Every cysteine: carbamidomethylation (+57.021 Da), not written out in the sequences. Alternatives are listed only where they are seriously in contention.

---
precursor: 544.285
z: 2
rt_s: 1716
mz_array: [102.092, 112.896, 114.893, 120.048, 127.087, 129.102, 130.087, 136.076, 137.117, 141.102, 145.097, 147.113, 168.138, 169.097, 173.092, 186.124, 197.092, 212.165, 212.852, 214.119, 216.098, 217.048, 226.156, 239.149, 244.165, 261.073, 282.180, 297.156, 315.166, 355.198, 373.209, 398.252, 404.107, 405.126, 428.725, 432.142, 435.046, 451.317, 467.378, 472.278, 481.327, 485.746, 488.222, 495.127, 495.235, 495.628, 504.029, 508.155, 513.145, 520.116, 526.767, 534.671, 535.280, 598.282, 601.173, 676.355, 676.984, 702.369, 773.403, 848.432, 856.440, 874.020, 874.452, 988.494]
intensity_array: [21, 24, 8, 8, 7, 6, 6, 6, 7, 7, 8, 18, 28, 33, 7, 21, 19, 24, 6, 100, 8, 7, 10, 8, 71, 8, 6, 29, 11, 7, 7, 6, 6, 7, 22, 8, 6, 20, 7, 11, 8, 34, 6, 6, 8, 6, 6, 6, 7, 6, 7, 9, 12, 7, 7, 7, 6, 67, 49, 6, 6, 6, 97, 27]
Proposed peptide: VNTATEVEPK
Posterior probability: 99%
PTMs: none; Explained intensity: 64%; Backbone bonds with an ion: 8 of 9; Order taken from the database: T5-E6
Assigned peaks: y1+ +K = 147.113, y2+ +P = 244.165, y3+ +E = 373.209, y4+ +V = 472.278, y6+ +TE = 702.369, y7+ +A = 773.403, y8+ +T = 874.452, y9+ +N = 988.494, b2+ +VN = 214.119, b3+ +T = 315.166, y1-H2O+ = 129.102, y1-NH3+ = 130.087, y2-H2O+ = 226.156, y3-H2O+ = 355.198, y8-H2O+ = 856.440, y8-H2O++ = 428.725, y9-H2O++ = 485.746, b2-NH3+ = 197.092, b3-H2O+ = 297.156, b6-H2O+ = 598.282, a2+ = 186.124, prec-H2O++ = 535.280, internal-TA-CO = 145.097, internal-TA = 173.092, internal-NT = 216.098

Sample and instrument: Organism of origin: Homo sapiens. Sample conditions: material: cells; strain: 143B.TK- and its rho0 derivative (mixed); method: SILAC labelling, Q Exactive; silac mix: rho0 cells versus parental 143B.TK- cells. Fragment ions were generated by HCD.